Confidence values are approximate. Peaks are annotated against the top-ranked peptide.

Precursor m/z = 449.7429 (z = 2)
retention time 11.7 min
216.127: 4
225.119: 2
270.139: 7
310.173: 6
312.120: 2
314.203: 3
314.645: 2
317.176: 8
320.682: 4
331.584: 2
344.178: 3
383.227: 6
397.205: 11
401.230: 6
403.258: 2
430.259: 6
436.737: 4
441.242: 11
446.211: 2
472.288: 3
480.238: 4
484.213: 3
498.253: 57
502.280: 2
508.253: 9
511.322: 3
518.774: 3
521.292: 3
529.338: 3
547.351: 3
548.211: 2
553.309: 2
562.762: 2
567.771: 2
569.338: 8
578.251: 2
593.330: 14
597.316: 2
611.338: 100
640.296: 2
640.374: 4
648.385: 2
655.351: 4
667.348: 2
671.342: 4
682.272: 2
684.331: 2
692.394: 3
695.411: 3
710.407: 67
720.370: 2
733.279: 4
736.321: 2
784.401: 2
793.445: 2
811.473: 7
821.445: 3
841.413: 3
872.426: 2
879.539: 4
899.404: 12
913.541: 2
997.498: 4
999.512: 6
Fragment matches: [(710.407, "y6"), (317.176, "b3 +TSK"), (430.259, "b4 +L"), (593.330, "b5 +Y"), (793.445, "b7 +SI"), (692.394, "y6-H2O"), (441.242, "p-NH3^2")]
Putative IDs:
  TSKLYSIS	0.95
Modified residues: none
Molecular formula: C40H67N9O14
Theoretical neutral mass: 897.4807 Da
Intensity explained: 23%
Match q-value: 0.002
Precursor neutral mass: 897.471 Da

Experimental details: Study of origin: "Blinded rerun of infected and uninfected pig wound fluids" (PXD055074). The sample originates from Sus scrofa domesticus. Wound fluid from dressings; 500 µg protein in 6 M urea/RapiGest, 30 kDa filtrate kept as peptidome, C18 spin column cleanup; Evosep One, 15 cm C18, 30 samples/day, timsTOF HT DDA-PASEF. Experimental condition: material: wound fluid from dressing; time: 24 hours post infection (day 1); extract: endogenous peptides (30 kDa filtrate). The sample was digested using trypsin. Tandem mass spectra were obtained on timsTOF HT.